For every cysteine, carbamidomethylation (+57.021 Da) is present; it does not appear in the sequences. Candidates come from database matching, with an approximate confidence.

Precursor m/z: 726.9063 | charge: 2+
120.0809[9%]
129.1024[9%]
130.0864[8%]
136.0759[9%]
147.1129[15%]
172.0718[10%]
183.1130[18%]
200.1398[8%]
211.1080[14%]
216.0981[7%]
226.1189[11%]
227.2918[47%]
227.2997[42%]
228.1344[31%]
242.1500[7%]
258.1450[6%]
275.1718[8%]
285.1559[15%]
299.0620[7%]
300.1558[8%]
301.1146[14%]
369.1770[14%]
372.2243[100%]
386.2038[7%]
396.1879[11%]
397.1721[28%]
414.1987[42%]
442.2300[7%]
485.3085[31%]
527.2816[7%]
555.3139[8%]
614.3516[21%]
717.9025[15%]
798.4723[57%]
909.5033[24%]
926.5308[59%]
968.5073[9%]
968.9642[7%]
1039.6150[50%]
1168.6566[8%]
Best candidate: LNGEIQALELPQK - confident
Molecular formula: C64H109N17O21
Precursor mass error: -0.2 ppm
Explained intensity: 79%
Protein: Apolipoprotein B-100 (APOB, P04114)
Residues: 2450-2462
Protein's organism: Homo sapiens
Precursor neutral mass: 1451.798 Da
Order not fixed by the main ion series: L1-N2, A7-L8
Peaks accounted for: {"372.2243": "y3", "926.5308": "y8", "798.4723": "y7", "1039.6150": "y9", "414.1987": "b4", "228.1344": "b2", "485.3085": "y4", "397.1721": "b4-NH3", "909.5033": "y8-NH3", "614.3516": "y5", "147.1129": "y1", "717.9025": "p-H2O^2", "285.1559": "b3", "301.1146": "NGE internal", "211.1080": "b2-NH3", "226.1189": "PQ internal", "396.1879": "b4-H2O", "172.0718": "NG internal", "968.5073": "b9", "129.1024": "y1-H2O", "200.1398": "a2", "130.0864": "y1-NH3", "275.1718": "y2", "1168.6566": "y10", "300.1558": "GEI internal", "242.1500": "IQ internal", "527.2816": "b5", "442.2300": "EIQA internal", "386.2038": "a4", "258.1450": "y2-NH3"}

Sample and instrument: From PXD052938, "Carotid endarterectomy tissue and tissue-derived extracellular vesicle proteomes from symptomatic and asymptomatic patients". The sample is from Homo sapiens. Protease used: trypsin. Instrument = Orbitrap Exploris 480; fragmentation = HCD.